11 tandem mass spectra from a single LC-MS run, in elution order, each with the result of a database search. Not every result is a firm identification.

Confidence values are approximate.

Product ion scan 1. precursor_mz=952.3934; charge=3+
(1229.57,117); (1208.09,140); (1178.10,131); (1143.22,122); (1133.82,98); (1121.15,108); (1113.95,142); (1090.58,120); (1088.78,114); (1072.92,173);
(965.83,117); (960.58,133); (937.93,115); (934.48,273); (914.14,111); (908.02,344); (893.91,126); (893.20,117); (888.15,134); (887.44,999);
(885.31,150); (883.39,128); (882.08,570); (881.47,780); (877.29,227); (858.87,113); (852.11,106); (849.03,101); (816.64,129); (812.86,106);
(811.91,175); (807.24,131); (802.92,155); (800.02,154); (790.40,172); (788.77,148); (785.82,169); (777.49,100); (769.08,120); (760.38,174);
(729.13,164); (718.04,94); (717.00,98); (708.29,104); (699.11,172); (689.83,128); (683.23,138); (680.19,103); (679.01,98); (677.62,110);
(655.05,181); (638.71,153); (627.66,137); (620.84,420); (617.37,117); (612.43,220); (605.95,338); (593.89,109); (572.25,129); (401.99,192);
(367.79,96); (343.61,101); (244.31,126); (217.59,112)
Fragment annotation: [(620.84, "y10^2"), (816.64, "y13^2 +HSS[+79.9663]"), (683.23, "y17^3")]
Call: QDAS[+79.9663]PDDDRSGHSS[+79.9663]PREEGQQQIR
Conf.: tentative, 45%
Could also be: QDASPDDDRS[+79.9663]GHSS[+79.9663]PREEGQQQIR [doubtful, 25%]; QDASPDDDRSGHS[+79.9663]S[+79.9663]PREEGQQQIR [doubtful, 15%]; anything else [doubtful, 15%]
Same sequence; the site is what is uncertain.

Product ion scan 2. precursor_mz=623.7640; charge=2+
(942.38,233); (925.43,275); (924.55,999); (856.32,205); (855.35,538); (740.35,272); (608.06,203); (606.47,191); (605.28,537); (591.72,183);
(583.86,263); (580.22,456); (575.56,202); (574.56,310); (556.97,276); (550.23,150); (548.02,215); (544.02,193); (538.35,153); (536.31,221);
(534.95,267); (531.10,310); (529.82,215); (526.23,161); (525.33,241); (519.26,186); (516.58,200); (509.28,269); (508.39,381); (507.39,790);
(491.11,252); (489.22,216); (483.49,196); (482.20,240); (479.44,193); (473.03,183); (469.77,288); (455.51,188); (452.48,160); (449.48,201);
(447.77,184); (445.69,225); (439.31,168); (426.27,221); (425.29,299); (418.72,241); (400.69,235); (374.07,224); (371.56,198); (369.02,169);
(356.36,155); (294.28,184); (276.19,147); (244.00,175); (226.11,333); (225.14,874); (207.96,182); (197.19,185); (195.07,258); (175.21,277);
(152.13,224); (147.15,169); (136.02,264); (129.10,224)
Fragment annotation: [(175.21, "y1 +R"), (425.29, "y3 +SY"), (538.35, "y4 +L"), (740.35, "y6 +TT"), (855.35, "y7 +D"), (580.22, "y9^2 +HS[+79.9663]"), (225.14, "b2 +SH"), (507.39, "b4 +S[+79.9663]D"), (608.06, "b5 +T"), (924.55, "y8-H3PO4"), (294.28, "b3-H3PO4"), (374.07, "b3-H2O"), (489.22, "b4-H2O"), (197.19, "a2"), (574.56, "precursor-H3PO4^2"), (136.02, "immonium Y"), (856.32, "y7 iso1"), (925.43, "y8-H3PO4 iso1")]
Call: SHS[+79.9663]DTTLSYR
Conf.: confident, 98%
Cleavages seen: 8 of 9
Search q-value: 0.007

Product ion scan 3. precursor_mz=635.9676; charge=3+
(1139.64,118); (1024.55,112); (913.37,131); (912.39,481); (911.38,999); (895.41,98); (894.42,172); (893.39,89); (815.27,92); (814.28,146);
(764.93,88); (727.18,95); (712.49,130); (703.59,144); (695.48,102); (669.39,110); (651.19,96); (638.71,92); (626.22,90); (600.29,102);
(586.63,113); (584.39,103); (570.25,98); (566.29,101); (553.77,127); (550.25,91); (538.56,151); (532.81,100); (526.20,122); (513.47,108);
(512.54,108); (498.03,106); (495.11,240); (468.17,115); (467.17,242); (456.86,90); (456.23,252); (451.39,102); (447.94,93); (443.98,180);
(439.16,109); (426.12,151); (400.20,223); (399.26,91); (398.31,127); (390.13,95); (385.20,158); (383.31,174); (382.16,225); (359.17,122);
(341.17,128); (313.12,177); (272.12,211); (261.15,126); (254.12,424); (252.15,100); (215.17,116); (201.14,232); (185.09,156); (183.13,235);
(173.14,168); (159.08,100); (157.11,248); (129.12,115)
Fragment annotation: [(261.15, "y2 +NK"), (398.31, "y3 +H"), (727.18, "y6 +NNT"), (911.38, "y8 +PS"), (456.23, "y8^2"), (1024.55, "y9 +L"), (1139.64, "y10 +D"), (570.25, "y10^2"), (201.14, "b2 +LS"), (272.12, "b3 +A"), (385.20, "b4 +I"), (894.42, "y8-NH3"), (712.49, "y13-H3PO4^2"), (254.12, "b3-H2O"), (173.14, "a2"), (498.03, "b10-H3PO4^2 or b9^2"), (814.28, "y7 or b15-H2O^2"), (895.41, "y8-NH3 iso1"), (912.39, "y8 iso1")]
Call: LSAISS[+79.9663]QDLPSNNTHNK
Conf.: tentative, 60%
Could also be: LSAIS[+79.9663]SQDLPSNNTHNK [doubtful, 35%]
Same sequence; the site is what is uncertain.

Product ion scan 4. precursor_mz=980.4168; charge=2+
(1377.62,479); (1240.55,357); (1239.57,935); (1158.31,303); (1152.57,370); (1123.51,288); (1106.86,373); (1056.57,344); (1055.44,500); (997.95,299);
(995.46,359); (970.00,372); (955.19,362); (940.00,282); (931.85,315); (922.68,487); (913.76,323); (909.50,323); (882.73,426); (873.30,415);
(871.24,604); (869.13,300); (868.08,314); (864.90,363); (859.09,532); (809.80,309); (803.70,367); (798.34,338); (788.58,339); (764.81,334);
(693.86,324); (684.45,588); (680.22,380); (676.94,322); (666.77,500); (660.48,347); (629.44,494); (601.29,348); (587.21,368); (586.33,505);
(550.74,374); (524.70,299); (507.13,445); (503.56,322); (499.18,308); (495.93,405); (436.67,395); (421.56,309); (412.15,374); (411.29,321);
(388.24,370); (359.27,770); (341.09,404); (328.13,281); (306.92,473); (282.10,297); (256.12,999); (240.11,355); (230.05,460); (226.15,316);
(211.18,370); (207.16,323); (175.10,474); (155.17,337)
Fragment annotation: [(175.10, "y1 +R"), (359.27, "y3 +PS"), (684.45, "y6 +SAS[+79.9663]"), (1240.55, "y12"), (211.18, "b2 +LP"), (282.10, "b3 +A"), (586.33, "y6-H3PO4"), (1055.44, "y11-H3PO4"), (1239.57, "y13-H3PO4"), (931.85, "precursor-H3PO4^2")]
Call: LPASSS[+79.9663]PSPSPTSSAS[+79.9663]PSR
Conf.: tentative, 45%
Could also be: LPAS[+79.9663]SSPSPSPTSSAS[+79.9663]PSR [doubtful, 15%]; LPASS[+79.9663]SPSPSPTSSAS[+79.9663]PSR [doubtful, 10%]; LPASSSPS[+79.9663]PSPTSSAS[+79.9663]PSR [doubtful, 10%]; anything else [doubtful, 20%]
Same sequence; the site is what is uncertain.

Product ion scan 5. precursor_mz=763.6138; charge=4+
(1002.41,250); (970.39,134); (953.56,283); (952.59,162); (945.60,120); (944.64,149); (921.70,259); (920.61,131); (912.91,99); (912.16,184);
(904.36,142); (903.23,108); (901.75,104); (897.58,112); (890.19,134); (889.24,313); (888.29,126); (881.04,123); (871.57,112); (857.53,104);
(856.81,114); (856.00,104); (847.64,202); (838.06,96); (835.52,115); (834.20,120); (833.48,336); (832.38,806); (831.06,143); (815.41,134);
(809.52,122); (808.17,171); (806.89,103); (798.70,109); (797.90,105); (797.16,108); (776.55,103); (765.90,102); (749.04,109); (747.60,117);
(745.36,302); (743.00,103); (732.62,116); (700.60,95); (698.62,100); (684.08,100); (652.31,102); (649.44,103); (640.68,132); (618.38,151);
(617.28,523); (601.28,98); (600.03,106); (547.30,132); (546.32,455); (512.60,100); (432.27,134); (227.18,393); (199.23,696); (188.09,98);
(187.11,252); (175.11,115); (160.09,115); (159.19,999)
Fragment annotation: [(175.11, "y1 +R"), (432.27, "y4 +GTV"), (546.32, "y5 +N"), (617.28, "y6 +A"), (745.36, "y7 +Q"), (832.38, "y8 +S"), (1002.41, "y10 +GL"), (227.18, "b2 +LL"), (815.41, "y8-NH3"), (199.23, "a2"), (547.30, "y5 iso1"), (618.38, "y6 iso1"), (833.48, "y8 iso1")]
Call: LLSTPS[+79.9663]PVNRSHNSS[+79.9663]PTNGLSQANGTVR
Conf.: doubtful, 20%
Could also be: LLST[+79.9663]PS[+79.9663]PVNRSHNSSPTNGLSQANGTVR [doubtful, 15%]; LLST[+79.9663]PSPVNRSHNSS[+79.9663]PTNGLSQANGTVR [doubtful, 15%]; LLSTPS[+79.9663]PVNRSHNS[+79.9663]SPTNGLSQANGTVR [doubtful, 5%]; anything else [tentative, 45%]
Same sequence; the site is what is uncertain.

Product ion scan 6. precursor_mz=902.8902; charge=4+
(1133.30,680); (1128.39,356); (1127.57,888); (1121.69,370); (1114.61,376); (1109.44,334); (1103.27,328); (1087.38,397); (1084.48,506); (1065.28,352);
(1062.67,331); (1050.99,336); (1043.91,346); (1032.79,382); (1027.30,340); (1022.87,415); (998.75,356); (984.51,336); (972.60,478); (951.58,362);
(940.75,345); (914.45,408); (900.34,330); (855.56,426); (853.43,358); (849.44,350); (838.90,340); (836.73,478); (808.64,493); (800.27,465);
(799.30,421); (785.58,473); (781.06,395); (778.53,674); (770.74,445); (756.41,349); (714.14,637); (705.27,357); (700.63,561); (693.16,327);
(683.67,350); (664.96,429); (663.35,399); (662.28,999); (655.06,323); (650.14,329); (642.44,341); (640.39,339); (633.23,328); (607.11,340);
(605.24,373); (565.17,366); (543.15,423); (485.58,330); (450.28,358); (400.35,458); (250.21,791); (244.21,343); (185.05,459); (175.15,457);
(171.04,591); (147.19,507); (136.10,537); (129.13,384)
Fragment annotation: [(175.15, "y1 +R"), (605.24, "y5"), (662.28, "y6 +G"), (799.30, "y7 +H"), (914.45, "y8 +D"), (1084.48, "y10 +GL"), (900.34, "y16^2"), (171.04, "b2 +IG"), (663.35, "y6 iso1")]
Call: IGSS[+79.9663]ADVIRADDDVSNNDEEVENGLDHGNSNDR
Conf.: tentative, 40%
Could also be: IGS[+79.9663]SADVIRADDDVSNNDEEVENGLDHGNSNDR [doubtful, 35%]; IGSSADVIRADDDVS[+79.9663]NNDEEVENGLDHGNSNDR [doubtful, 10%]
Same sequence; the site is what is uncertain.

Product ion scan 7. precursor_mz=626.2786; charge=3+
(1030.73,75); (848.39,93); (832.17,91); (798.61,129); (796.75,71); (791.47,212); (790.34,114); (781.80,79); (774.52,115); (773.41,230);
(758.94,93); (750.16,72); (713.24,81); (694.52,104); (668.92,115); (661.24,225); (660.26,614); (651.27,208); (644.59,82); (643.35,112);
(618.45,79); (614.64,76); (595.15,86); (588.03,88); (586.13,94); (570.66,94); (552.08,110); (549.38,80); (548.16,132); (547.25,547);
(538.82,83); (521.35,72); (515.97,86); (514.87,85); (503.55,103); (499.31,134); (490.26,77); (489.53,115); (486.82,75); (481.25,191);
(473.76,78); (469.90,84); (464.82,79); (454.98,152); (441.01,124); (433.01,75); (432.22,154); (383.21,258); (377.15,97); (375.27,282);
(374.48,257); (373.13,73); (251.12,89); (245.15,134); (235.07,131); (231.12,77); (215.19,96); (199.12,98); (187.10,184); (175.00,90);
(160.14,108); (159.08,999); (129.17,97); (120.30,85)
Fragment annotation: [(175.00, "y1 +R"), (375.27, "y3 +SI"), (490.26, "y4 +D"), (547.25, "y5 +G"), (660.26, "y6 +I"), (773.41, "y7 +L"), (1030.73, "y9 +PC[+57.0215]"), (515.97, "y9^2"), (796.75, "y13^2"), (832.17, "y14^2 +A"), (215.19, "b2 +VD"), (499.31, "b5 +ARG"), (694.52, "b12^2"), (643.35, "y6-NH3"), (481.25, "b5-H2O"), (187.10, "a2"), (548.16, "y5 iso1"), (661.24, "y6 iso1"), (774.52, "y7 iso1")]
Call: VDARGS[+79.9663]T[+79.9663]PC[+57.0215]LIGDSIR
Conf.: confident, 99%
Cleavages seen: 10 of 15
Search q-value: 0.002

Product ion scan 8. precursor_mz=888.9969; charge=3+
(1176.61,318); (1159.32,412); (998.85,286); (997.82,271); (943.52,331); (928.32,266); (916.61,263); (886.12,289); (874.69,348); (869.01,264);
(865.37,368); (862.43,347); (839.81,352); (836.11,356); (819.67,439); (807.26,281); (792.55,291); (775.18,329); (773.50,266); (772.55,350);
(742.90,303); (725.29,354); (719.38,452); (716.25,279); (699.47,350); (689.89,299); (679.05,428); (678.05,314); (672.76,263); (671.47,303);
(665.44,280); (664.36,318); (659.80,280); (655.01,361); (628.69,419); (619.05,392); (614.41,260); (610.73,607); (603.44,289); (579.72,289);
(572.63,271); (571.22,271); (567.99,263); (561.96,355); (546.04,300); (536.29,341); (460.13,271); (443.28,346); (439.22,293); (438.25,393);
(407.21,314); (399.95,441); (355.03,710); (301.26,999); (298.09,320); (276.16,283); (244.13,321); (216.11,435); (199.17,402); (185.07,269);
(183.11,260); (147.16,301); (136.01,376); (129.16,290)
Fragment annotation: [(147.16, "y1 +K"), (301.26, "y3 +PG"), (438.25, "y4 +H"), (276.16, "y5^2 +L"), (664.36, "y6 +L"), (862.43, "y8 +PT"), (886.12, "y16^2"), (943.52, "y17^2 +D"), (678.05, "b11^2"), (742.90, "b12^2 +E"), (129.16, "y1-H2O"), (185.07, "b2-H3PO4"), (807.26, "b13-H2O^2")]
Call: DS[+79.9663]S[+79.9663]NSEDSEDEEM[+15.9949]DGPTLLHPGK
Conf.: tentative, 60%
Could also be: DSSNS[+79.9663]EDS[+79.9663]EDEEM[+15.9949]DGPTLLHPGK [doubtful, 10%]; DS[+79.9663]SNS[+79.9663]EDSEDEEM[+15.9949]DGPTLLHPGK [doubtful, 10%]; DSS[+79.9663]NS[+79.9663]EDSEDEEM[+15.9949]DGPTLLHPGK [doubtful, 5%]; anything else [doubtful, 15%]
Same sequence; the site is what is uncertain.

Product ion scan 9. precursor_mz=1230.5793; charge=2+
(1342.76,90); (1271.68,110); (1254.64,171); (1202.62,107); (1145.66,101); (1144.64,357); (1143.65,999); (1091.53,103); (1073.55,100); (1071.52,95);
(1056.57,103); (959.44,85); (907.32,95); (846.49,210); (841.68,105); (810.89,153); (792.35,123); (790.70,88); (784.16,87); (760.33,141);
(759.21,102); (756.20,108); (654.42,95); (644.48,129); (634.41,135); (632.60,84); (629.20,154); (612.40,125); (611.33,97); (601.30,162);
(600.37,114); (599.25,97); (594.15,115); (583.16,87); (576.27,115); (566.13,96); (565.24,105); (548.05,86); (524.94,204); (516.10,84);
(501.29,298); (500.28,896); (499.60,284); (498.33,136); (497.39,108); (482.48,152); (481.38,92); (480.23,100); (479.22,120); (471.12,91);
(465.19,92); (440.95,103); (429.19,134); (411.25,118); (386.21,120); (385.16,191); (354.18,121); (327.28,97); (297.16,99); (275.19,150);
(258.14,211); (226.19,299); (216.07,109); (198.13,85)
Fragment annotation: [(275.19, "y2 +QK"), (500.28, "y4 +PQ"), (601.30, "y5 +T"), (846.49, "y8 +SSA"), (959.44, "y9 +L"), (1143.65, "y11 +PS"), (1271.68, "y12 +Q"), (1342.76, "y13 +A"), (258.14, "y2-NH3"), (1254.64, "y12-NH3"), (429.19, "b5-H3PO4"), (792.35, "b8-H3PO4"), (907.32, "b9-H3PO4"), (1091.53, "b11-H3PO4"), (385.16, "a4"), (501.29, "y4 iso1"), (1144.64, "y11 iso1")]
Call: S[+79.9663]GSTNSLYDLAQPSLSSATPQQK
Conf.: doubtful, 35%
Could also be: SGSTNS[+79.9663]LYDLAQPSLSSATPQQK [doubtful, 30%]; SGST[+79.9663]NSLYDLAQPSLSSATPQQK [doubtful, 15%]; SGS[+79.9663]TNSLYDLAQPSLSSATPQQK [doubtful, 15%]
Same sequence; the site is what is uncertain.

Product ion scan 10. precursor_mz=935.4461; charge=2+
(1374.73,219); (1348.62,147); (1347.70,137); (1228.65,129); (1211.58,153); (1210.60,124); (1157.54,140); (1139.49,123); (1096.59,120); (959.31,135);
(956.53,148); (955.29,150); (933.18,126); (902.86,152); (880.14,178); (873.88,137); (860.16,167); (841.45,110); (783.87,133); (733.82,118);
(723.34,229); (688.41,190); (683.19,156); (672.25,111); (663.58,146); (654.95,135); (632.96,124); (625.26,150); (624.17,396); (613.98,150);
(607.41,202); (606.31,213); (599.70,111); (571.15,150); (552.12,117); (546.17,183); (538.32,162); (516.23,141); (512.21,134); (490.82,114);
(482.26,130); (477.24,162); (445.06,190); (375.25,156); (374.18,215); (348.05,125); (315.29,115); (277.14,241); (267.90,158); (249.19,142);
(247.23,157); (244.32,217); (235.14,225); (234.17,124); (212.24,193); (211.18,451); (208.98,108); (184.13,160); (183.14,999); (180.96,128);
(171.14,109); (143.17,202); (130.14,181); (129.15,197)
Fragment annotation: [(234.17, "y2 +SK"), (348.05, "y3 +N"), (477.24, "y4 +E"), (624.17, "y5 +F"), (723.34, "y6 +V"), (171.14, "b2 +AV"), (267.90, "b3 +P"), (606.31, "y5-H2O"), (955.29, "y8-H3PO4"), (1157.54, "y10-H3PO4"), (143.17, "a2"), (516.23, "a5"), (688.41, "a7"), (1228.65, "y11-H3PO4 or b11-H2O"), (625.26, "y5 iso1")]
Call: AVPIYATTS[+79.9663]YVFENSK
Conf.: tentative, 60%
Could also be: AVPIYAT[+79.9663]TSYVFENSK [doubtful, 25%]; AVPIYATT[+79.9663]SYVFENSK [doubtful, 15%]
Same sequence; the site is what is uncertain.

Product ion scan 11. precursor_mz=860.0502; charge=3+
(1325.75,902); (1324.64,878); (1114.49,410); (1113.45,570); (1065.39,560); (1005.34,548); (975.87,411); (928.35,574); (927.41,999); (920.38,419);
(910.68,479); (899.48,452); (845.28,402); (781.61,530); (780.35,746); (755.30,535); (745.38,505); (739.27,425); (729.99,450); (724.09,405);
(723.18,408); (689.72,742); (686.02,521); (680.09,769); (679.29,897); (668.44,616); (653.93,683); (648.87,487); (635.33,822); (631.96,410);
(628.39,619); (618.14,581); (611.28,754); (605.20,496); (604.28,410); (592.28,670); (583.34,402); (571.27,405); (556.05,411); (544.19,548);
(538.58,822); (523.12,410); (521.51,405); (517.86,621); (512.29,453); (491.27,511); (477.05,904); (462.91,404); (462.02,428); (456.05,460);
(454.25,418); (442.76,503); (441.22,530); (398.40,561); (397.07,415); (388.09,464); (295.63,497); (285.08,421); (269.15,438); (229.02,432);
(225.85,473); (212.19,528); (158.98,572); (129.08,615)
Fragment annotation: [(491.27, "y4"), (592.28, "y5 +T"), (679.29, "y6 +S"), (780.35, "y7 +T"), (927.41, "y8 +F"), (1113.45, "y10 +GE"), (1324.64, "y12 +PN"), (928.35, "y8 iso1"), (1114.49, "y10 iso1"), (1325.75, "y12 iso1")]
Call: S[+79.9663]VSMADLSVAAAAPNGEFTSTSNDR
Conf.: tentative, 50%
Could also be: SVS[+79.9663]MADLSVAAAAPNGEFTSTSNDR [doubtful, 25%]; SVSMADLS[+79.9663]VAAAAPNGEFTSTSNDR [doubtful, 15%]
Same sequence; the site is what is uncertain.

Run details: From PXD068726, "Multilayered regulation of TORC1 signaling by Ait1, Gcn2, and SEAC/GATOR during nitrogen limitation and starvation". The biological source of the sample is Saccharomyces cerevisiae. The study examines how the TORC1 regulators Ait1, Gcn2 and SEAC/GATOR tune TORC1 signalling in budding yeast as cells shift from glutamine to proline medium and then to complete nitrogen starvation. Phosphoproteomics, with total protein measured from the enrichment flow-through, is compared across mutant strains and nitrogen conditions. Protease used: trypsin. Mass spectrometer: Orbitrap Fusion Lumos. Low-resolution MS/MS; allow 0.5 m/z on fragment masses.